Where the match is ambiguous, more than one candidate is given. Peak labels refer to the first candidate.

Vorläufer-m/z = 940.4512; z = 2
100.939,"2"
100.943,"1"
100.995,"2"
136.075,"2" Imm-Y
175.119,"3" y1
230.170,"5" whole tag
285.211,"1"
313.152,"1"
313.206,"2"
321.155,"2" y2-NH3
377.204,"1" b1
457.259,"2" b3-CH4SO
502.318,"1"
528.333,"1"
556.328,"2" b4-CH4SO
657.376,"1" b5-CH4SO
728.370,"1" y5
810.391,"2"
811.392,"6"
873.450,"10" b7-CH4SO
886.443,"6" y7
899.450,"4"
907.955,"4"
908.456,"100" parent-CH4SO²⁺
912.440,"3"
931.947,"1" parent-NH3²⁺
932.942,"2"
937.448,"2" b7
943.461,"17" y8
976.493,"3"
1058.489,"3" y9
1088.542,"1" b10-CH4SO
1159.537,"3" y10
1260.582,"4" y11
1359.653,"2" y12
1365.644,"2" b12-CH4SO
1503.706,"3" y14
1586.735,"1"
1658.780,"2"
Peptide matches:
1. (+229.16)-M(+15.99)GSVTTDGGTYNIYR, 99%
Modifications: a TMT 6/10/11-plex tag on the N-terminus and oxidation on M1
Monoisotopic mass: 1878.8985 Da
Error: -5.6 ppm
Intensity explained: 81%
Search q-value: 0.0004
Protein: Endo-1,4-beta-xylanase (CTHT_0042130, G0SAF9)
Position in protein: 116-130
Species: Chaetomium thermophilum
Observed mass: 1878.888 Da
Residues the ladder does not order: G2-S3, G9-T10, Y11-Y14

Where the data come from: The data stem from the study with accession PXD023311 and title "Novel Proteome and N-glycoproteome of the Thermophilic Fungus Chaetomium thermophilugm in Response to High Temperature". Sample species: Thermochaetoides thermophila. The sample: strain: CGMCC 3.17990; material: mycelium; medium: CCM medium; time: 3 days growth; temperature: 30, 50 and 55 °C mixed in one TMT set; fraction: 2. Digestion was done with trypsin. Instrument and fragmentation method: Q Exactive Plus, HCD.